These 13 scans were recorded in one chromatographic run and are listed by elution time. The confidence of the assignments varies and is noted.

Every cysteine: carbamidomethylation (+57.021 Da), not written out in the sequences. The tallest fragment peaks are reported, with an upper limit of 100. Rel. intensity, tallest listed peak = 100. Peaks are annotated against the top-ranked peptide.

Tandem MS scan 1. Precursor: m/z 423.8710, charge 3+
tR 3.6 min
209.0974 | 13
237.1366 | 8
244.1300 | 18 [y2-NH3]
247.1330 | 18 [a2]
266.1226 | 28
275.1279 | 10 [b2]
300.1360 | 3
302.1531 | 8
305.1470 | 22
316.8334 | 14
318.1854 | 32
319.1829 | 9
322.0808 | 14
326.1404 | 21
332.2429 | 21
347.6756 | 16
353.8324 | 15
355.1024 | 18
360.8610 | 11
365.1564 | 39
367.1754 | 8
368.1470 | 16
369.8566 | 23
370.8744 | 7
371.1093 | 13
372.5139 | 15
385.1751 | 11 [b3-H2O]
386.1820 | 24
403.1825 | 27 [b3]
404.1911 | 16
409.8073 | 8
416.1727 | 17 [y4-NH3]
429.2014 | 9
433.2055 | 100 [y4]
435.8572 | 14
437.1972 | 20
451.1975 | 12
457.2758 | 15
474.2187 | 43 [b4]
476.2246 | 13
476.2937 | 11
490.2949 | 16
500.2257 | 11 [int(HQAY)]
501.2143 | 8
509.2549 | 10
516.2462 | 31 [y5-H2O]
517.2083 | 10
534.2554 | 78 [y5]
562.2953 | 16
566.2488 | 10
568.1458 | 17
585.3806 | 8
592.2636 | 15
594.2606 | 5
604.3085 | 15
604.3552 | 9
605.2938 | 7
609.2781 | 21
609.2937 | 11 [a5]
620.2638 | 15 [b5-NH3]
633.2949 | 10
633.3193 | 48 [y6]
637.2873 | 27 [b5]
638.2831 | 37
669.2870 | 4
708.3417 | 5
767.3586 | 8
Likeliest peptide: HHQAYVTN[Deamidated]GNK
Certainty: 0.60
Alternative assignments: HHQAYVTNGN[Deamidated]K (prob. 0.35)
Positional isomers that this scan does not fully resolve.

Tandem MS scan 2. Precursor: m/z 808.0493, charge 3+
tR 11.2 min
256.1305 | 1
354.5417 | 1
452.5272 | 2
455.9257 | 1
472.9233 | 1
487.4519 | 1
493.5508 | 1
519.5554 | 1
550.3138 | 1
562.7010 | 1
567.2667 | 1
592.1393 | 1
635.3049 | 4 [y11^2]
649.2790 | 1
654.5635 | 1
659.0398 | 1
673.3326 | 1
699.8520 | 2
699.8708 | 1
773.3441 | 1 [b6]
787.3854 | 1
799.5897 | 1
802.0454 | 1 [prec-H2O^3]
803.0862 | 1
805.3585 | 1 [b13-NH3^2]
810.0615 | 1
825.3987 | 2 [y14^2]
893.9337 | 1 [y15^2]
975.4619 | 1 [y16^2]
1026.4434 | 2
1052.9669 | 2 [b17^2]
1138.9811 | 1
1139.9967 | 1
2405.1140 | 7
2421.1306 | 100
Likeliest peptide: ETLEYHHDKHHQAYVTN[Deamidated]GNK
Certainty: 0.55
Alternative assignments: ETLEYHHDKHHQAYVTNGN[Deamidated]K (prob. 0.05)
Positional isomers that this scan does not fully resolve.

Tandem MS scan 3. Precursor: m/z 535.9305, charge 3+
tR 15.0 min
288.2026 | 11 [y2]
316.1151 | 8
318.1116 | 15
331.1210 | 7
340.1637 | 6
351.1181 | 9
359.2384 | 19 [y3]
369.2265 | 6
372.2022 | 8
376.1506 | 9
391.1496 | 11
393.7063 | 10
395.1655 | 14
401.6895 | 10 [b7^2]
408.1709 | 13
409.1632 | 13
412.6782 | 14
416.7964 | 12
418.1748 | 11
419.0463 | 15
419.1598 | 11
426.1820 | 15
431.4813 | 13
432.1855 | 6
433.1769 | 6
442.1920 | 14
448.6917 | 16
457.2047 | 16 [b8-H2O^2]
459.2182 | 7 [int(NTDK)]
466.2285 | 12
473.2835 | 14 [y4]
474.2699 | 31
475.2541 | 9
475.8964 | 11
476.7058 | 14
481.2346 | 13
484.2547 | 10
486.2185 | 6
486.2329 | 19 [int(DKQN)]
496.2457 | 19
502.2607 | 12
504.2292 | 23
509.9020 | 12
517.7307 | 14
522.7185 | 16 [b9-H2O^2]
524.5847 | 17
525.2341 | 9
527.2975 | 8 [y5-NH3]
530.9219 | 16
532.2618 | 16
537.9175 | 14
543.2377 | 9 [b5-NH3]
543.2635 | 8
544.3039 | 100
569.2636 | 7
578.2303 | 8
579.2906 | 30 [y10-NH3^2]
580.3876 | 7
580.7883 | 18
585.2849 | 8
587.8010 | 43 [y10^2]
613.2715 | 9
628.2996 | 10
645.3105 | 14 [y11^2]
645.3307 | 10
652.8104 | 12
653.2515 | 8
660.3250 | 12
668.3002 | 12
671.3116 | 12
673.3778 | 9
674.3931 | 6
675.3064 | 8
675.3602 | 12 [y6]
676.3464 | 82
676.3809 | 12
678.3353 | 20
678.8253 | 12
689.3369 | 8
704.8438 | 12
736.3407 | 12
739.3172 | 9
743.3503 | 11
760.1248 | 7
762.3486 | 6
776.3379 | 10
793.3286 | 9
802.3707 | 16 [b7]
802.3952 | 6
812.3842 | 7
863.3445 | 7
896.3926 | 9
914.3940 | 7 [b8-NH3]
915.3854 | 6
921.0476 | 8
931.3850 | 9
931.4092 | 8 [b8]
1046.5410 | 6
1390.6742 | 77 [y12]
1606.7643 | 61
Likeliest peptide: TNTDKQNQ[Deamidated]MANAIR
Certainty: 0.65
Alternative assignments: TNTDKQNQMAN[Deamidated]AIR (prob. 0.30)
Positional isomers that this scan does not fully resolve.

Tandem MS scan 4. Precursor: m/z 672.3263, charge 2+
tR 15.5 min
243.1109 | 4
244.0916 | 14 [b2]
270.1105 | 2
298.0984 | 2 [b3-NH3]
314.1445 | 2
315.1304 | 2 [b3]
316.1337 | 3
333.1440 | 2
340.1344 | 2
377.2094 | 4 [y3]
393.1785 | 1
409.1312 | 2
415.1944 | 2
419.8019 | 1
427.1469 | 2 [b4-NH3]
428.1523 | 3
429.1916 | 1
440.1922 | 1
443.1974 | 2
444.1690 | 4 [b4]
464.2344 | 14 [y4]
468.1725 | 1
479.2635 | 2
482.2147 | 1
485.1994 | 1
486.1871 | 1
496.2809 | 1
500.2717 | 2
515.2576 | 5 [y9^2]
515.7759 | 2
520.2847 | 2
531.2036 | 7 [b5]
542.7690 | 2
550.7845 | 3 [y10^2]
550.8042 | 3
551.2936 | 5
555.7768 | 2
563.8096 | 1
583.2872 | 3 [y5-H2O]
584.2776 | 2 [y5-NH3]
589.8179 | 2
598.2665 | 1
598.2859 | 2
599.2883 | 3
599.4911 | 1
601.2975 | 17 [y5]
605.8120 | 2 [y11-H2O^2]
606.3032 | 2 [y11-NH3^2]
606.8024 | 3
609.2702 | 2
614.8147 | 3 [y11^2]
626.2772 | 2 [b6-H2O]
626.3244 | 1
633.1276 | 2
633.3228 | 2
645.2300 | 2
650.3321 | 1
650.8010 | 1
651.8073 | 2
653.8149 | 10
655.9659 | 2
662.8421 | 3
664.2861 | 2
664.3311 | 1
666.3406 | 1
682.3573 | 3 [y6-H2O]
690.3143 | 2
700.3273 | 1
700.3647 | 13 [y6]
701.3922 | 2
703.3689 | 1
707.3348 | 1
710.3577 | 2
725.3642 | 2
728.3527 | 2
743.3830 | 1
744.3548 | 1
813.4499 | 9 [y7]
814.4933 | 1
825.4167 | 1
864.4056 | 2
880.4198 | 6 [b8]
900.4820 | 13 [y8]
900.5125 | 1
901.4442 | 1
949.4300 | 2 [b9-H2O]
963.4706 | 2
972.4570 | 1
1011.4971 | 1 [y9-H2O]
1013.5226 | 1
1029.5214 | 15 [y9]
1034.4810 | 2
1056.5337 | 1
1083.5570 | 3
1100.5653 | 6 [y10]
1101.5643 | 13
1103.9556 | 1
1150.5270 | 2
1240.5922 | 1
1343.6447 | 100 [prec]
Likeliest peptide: N[Deamidated]QAESLVHSTEK
Certainty: 0.95
Alternative assignments: none
Calculated monoisotopic mass: 1342.6365 Da
Precursor mass error: +1.2 ppm

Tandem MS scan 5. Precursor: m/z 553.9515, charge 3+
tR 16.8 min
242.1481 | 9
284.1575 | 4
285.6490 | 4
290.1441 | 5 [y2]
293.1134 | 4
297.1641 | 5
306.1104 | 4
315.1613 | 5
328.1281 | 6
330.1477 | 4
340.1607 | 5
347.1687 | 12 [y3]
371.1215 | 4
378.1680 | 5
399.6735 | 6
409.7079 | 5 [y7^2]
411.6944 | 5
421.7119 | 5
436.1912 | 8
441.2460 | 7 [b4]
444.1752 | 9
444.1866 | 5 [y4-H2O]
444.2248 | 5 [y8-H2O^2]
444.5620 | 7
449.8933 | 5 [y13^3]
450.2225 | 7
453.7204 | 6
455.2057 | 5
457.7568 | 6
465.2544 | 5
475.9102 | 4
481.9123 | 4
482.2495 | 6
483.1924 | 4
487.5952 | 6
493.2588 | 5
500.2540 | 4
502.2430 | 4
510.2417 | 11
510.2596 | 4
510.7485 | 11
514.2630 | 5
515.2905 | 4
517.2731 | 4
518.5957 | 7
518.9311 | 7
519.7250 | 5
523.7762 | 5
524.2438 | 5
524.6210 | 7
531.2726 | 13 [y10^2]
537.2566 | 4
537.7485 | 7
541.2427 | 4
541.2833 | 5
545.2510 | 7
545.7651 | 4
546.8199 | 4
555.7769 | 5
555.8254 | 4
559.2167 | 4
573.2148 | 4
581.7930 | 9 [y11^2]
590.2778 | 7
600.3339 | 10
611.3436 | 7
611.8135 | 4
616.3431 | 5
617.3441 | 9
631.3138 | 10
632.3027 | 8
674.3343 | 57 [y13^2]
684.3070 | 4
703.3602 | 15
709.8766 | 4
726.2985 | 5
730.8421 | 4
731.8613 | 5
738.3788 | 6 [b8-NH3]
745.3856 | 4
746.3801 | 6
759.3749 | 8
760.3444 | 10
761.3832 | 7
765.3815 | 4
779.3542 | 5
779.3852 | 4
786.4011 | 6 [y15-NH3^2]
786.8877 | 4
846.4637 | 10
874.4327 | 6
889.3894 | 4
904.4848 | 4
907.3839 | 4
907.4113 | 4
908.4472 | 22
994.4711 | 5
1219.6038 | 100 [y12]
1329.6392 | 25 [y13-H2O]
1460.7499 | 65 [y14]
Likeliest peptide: AQLQGTGVSVTRN[Deamidated]GDR
Certainty: 0.90
Alternative assignments: none
Calculated monoisotopic mass: 1658.8336 Da
Precursor mass error: -0.6 ppm

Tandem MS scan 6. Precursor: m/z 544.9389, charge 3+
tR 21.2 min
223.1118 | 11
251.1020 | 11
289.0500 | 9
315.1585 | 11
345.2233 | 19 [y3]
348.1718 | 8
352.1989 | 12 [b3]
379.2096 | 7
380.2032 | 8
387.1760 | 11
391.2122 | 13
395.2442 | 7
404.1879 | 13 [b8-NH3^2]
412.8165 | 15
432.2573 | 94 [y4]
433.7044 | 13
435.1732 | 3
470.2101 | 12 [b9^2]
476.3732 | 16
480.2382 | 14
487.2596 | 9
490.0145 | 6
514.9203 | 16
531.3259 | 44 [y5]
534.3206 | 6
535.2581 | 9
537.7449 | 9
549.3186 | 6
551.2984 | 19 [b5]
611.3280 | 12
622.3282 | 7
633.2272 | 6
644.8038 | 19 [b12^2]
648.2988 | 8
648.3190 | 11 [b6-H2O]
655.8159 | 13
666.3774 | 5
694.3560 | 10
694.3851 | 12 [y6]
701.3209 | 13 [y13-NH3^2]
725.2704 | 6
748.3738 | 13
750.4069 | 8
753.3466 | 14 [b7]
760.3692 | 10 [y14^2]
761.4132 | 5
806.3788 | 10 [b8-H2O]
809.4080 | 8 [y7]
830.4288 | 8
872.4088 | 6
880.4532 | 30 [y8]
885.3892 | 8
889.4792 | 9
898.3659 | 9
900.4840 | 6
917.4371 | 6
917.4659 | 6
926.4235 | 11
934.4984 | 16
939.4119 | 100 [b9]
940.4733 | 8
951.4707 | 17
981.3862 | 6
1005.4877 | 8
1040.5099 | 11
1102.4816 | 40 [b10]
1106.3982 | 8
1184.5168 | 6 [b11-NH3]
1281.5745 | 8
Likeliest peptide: ITHAQN[Deamidated]SADYVSIGR
Certainty: 0.90
Alternative assignments: ITHAQ[Deamidated]NSADYVSIGR (prob. 0.05)
Positional isomers that this scan does not fully resolve.
Calculated monoisotopic mass: 1631.7903 Da
Precursor mass error: +2.8 ppm

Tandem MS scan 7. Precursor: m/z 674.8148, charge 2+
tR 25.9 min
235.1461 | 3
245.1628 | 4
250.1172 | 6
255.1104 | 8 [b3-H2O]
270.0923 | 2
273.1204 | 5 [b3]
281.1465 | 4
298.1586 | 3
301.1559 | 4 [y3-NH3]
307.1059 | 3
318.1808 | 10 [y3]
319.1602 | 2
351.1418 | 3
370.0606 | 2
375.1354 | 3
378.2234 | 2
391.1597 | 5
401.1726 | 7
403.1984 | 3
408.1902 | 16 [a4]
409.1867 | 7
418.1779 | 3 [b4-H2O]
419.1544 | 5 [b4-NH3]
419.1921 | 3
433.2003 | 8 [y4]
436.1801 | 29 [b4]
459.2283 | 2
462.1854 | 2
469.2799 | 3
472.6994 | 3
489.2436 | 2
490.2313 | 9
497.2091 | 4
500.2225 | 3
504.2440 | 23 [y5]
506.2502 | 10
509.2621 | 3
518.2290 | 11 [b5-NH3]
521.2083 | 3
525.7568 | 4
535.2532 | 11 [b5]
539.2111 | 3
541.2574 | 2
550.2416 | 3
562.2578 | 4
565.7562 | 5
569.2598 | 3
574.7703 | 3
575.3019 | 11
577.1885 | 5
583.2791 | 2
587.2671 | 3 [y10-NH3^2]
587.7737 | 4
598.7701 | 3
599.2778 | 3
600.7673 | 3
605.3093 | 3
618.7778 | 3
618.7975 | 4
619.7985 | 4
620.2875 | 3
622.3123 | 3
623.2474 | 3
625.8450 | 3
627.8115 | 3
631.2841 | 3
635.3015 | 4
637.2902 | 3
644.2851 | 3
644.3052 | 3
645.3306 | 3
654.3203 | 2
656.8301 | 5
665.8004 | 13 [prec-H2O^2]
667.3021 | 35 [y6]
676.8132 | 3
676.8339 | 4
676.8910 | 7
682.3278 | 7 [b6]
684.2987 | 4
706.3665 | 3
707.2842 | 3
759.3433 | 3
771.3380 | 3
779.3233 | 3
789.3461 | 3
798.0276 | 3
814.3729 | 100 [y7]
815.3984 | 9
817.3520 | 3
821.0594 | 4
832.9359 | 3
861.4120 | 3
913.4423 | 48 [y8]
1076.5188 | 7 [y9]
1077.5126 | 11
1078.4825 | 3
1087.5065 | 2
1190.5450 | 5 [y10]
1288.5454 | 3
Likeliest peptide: ASNYVFYAN[Deamidated]GNK
Certainty: 0.90
Alternative assignments: ASNYVFYANGN[Deamidated]K (prob. 0.05)
Positional isomers that this scan does not fully resolve.
Calculated monoisotopic mass: 1347.6095 Da
Precursor mass error: +4.1 ppm

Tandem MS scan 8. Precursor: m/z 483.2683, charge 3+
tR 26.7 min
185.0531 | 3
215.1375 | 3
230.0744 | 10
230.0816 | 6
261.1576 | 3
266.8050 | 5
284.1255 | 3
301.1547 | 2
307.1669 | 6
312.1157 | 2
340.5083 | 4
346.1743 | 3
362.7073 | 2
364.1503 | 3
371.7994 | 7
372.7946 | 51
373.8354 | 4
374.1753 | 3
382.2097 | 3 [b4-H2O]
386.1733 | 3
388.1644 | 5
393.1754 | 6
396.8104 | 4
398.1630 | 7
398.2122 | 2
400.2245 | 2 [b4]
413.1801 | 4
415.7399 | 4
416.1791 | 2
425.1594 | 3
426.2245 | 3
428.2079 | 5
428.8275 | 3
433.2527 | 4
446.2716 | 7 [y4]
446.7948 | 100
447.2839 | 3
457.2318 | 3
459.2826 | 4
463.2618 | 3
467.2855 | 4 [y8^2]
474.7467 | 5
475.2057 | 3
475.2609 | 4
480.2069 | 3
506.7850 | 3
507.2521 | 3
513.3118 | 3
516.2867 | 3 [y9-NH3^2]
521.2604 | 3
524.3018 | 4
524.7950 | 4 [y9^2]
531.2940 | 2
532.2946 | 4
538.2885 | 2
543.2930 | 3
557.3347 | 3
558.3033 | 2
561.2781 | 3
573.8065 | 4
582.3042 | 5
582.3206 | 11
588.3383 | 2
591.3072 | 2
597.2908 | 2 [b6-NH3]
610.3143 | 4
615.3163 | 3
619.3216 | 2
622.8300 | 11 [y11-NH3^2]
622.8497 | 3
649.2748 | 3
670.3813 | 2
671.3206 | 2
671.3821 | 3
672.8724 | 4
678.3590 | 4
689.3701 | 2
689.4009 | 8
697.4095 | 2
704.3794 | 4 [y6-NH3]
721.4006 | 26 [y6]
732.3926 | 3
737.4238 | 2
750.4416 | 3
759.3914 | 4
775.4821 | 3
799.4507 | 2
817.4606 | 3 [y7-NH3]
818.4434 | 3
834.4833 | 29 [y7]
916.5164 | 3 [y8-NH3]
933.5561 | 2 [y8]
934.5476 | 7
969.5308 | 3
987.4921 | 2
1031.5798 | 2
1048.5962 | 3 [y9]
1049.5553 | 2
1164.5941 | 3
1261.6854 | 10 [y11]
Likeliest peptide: SVVNN[Deamidated]VLFQGNKK
Certainty: 0.90
Alternative assignments: SVVN[Deamidated]NVLFQGNKK (prob. 0.05)
Positional isomers that this scan does not fully resolve.
Calculated monoisotopic mass: 1446.7831 Da
Precursor mass error: -0.0 ppm

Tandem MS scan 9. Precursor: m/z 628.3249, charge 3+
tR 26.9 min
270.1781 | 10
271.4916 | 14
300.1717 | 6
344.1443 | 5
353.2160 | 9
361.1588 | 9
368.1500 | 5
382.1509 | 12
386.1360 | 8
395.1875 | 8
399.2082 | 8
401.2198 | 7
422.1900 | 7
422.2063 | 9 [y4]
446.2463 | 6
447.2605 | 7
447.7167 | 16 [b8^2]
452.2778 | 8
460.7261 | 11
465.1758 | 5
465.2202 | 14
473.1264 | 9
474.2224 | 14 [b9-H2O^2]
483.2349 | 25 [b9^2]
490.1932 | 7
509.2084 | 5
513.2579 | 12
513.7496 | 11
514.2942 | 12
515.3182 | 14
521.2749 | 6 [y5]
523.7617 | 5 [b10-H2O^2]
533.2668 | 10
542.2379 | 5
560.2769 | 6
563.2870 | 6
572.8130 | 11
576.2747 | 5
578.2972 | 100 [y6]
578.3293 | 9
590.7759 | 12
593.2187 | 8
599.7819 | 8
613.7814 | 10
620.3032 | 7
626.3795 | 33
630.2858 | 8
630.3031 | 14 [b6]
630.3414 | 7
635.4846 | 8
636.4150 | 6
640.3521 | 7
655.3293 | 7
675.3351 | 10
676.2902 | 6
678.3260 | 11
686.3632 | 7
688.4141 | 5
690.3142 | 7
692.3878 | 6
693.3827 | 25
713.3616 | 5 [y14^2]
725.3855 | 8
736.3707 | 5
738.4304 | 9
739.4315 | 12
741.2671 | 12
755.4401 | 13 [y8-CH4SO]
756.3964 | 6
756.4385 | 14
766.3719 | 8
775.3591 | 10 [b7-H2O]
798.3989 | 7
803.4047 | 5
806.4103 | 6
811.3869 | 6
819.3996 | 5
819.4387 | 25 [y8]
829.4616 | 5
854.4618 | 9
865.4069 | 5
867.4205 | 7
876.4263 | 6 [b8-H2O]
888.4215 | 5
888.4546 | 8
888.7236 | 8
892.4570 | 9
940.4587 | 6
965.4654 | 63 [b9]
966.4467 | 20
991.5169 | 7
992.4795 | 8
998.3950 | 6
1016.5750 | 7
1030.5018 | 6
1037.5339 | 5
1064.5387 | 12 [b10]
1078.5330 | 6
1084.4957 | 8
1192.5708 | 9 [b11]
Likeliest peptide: TVEKN[Deamidated]GYTAVQLGVGM[Oxidation]AK
Certainty: 0.90
Alternative assignments: none
Calculated monoisotopic mass: 1881.9506 Da
Precursor mass error: +1.2 ppm

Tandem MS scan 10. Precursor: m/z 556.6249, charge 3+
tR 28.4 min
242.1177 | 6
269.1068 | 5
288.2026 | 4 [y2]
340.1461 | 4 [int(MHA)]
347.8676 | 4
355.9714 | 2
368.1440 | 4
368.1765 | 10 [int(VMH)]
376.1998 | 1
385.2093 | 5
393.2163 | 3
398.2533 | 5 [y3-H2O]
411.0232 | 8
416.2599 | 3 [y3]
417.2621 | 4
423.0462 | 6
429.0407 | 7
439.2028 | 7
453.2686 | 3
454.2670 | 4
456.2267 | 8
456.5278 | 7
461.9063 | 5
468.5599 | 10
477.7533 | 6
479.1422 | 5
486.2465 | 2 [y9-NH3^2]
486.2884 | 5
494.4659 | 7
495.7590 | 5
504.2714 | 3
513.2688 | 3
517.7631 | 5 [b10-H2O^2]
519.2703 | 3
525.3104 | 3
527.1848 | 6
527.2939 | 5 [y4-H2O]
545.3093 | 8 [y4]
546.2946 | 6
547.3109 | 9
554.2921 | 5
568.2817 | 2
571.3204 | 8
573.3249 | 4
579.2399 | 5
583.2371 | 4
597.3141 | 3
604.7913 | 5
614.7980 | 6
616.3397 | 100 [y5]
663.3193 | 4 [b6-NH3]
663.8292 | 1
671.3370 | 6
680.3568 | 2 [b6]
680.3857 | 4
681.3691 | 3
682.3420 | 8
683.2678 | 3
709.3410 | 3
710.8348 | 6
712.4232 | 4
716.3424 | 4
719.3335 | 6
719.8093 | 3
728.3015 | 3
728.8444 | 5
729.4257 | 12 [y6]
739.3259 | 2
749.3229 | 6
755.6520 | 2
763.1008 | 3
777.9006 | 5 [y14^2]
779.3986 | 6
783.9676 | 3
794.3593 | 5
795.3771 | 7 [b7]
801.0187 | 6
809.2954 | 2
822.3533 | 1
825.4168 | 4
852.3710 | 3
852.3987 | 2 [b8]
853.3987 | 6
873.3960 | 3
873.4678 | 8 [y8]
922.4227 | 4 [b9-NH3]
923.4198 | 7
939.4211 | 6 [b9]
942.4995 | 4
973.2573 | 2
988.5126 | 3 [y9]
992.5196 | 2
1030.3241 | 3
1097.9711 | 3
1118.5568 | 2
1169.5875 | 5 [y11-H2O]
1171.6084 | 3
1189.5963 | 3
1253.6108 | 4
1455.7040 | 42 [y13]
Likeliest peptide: IVMHAQN[Deamidated]GSLAEQLR
Certainty: 0.99
Alternative assignments: none
Calculated monoisotopic mass: 1666.8461 Da
Precursor mass error: +4.1 ppm

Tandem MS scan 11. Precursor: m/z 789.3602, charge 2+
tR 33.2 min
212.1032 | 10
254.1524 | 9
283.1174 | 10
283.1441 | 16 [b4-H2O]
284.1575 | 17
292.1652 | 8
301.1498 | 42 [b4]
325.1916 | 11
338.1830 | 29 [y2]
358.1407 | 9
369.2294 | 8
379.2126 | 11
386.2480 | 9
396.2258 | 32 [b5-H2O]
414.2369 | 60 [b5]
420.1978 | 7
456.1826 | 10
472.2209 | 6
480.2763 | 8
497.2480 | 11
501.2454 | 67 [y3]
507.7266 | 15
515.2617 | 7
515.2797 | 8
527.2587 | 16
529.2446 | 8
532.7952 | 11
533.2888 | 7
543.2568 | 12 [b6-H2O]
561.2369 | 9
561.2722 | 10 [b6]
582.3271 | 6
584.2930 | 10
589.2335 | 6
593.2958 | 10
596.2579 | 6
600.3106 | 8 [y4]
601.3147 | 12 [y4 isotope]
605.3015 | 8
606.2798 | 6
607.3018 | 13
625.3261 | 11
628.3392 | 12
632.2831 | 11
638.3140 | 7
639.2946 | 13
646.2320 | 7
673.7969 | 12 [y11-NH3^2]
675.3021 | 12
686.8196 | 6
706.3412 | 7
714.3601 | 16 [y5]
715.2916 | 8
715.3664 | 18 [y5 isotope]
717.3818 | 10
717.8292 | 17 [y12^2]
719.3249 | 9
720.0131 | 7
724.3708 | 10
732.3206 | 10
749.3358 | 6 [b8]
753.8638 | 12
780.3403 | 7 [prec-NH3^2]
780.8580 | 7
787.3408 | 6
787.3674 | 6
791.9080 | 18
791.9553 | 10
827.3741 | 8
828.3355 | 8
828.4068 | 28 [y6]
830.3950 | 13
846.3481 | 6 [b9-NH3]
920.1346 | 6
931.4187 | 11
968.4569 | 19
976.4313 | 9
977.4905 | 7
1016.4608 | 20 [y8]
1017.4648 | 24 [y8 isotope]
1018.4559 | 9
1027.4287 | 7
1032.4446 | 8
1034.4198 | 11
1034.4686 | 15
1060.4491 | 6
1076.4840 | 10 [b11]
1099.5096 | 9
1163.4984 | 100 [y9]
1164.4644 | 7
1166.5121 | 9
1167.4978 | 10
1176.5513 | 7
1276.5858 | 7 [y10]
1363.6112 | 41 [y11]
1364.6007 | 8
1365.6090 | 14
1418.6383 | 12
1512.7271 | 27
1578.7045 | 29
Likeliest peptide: AAASIM[Oxidation]GMNNVYYR isolated at M+1
Certainty: 0.90
Alternative assignments: none
Calculated monoisotopic mass: 1575.7174 Da

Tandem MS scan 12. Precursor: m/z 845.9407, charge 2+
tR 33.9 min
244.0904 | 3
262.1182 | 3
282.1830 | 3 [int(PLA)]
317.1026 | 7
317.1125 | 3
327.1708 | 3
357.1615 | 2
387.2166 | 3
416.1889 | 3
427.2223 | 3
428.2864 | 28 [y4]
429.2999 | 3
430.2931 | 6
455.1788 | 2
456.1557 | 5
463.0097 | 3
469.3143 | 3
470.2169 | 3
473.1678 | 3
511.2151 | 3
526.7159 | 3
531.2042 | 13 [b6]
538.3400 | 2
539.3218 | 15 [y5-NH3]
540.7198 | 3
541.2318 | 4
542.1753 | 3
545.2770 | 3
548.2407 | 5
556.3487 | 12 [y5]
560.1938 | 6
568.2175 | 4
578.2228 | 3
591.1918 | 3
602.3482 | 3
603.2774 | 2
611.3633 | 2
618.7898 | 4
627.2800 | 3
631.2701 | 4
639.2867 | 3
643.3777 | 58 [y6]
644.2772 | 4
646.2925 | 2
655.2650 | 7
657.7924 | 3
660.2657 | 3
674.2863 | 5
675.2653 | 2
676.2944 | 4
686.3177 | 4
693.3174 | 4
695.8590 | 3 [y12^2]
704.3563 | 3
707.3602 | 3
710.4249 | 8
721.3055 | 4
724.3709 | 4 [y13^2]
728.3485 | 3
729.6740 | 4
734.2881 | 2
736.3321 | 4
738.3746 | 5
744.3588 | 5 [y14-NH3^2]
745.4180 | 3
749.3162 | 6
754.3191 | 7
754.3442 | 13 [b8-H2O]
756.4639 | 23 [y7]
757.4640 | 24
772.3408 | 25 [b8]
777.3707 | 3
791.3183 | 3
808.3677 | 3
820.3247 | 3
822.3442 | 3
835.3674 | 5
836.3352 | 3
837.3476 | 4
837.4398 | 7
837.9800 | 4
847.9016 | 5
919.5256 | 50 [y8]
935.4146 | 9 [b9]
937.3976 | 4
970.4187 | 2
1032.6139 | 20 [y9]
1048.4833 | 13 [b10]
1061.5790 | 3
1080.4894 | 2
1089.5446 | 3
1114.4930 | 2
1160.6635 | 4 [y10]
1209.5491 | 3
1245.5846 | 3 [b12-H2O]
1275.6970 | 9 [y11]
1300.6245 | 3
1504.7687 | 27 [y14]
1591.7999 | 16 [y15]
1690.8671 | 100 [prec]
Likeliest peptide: VSGGN[Deamidated]DQLYLSQPLAK
Certainty: 0.95
Alternative assignments: none
Calculated monoisotopic mass: 1689.8574 Da
Precursor mass error: +5.6 ppm

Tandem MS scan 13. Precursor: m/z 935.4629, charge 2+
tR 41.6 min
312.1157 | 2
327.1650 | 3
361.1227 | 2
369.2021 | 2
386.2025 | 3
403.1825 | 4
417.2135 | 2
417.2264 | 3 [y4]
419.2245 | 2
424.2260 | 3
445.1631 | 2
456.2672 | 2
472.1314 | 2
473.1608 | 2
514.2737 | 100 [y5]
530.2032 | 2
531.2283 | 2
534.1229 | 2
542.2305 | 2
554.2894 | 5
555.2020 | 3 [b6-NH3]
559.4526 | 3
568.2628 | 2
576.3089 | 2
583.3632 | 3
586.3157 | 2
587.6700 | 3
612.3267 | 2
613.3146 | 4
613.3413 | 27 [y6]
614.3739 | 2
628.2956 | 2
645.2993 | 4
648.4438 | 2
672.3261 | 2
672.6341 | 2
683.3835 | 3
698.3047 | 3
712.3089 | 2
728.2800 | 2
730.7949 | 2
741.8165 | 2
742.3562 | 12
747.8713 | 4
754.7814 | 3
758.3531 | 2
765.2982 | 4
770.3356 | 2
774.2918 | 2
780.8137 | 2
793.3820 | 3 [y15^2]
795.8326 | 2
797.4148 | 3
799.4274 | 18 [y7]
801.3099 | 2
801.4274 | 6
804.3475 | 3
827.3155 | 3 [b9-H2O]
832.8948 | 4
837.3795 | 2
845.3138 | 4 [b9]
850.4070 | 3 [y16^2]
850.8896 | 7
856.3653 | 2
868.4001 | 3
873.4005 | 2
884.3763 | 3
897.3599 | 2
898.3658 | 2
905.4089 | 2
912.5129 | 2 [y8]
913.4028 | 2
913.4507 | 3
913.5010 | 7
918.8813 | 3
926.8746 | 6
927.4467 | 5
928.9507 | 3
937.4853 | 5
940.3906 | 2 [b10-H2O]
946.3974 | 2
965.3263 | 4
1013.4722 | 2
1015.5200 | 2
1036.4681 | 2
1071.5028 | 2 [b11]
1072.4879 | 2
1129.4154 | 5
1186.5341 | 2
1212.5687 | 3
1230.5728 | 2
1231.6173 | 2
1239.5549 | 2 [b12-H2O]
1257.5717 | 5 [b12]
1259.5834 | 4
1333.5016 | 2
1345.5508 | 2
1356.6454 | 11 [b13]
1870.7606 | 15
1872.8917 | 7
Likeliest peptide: AVNDN[Deamidated]GASDILWVPGANR
Certainty: 0.75
Alternative assignments: AVN[Deamidated]DNGASDILWVPGANR (prob. 0.15)
Positional isomers that this scan does not fully resolve.

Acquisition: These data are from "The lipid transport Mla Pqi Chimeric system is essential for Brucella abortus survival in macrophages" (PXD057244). The sample under study is from Brucella abortus. The sample: material: cell lysate; extract: Strep-tag affinity pull-down of MpcA (MagStrep XT beads). The protease here was trypsin. Data acquired on timsTOF Pro.